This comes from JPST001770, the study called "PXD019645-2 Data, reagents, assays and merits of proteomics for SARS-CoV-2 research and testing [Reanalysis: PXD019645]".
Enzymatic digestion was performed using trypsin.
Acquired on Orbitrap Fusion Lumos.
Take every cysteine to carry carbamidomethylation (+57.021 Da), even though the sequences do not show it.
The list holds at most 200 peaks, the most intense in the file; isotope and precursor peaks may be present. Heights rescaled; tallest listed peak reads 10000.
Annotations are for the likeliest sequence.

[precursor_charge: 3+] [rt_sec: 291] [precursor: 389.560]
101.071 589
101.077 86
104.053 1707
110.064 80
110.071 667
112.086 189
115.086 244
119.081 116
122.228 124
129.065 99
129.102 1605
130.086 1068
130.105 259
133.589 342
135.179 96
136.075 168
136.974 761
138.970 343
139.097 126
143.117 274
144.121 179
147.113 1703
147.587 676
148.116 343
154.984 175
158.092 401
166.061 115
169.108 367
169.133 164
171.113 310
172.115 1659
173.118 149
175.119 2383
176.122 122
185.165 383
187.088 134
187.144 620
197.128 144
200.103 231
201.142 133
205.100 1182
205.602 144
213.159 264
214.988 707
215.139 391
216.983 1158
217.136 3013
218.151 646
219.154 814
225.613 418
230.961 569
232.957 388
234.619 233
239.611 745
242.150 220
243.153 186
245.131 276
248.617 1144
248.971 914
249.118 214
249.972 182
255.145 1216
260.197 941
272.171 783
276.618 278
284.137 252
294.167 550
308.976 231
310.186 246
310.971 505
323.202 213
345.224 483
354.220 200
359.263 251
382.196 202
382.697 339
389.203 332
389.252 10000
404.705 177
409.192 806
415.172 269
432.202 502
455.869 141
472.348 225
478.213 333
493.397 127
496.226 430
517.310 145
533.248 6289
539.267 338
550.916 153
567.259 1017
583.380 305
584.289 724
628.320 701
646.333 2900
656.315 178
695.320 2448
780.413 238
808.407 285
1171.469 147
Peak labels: immonium Q 101.071; immonium H 110.071; immonium R-NH3 112.086; y1-H2O 129.102; y1-NH3 130.086; y1-H2O isotope 130.105; y1 147.113; b2++ 147.587; y1 isotope 148.116; b3++ 205.100; b3++ isotope 205.602; b4-H2O++ 239.611; b4++ 248.617; b4++ isotope 249.118; y2 260.197; b5++ 284.137; b2 294.167; y3 359.263; b7++ 404.705; b3 409.192; y4 472.348; b4-H2O 478.213; b4 496.226; a5 539.267; b5 567.259; y5-NH3 583.380; b6 695.320; a7 780.413; b7 808.407
Assignment: RHDSAQLVLK
Probability correct: 0.99
PTMs: none | Theoretical neutral mass: 1165.6568 Da | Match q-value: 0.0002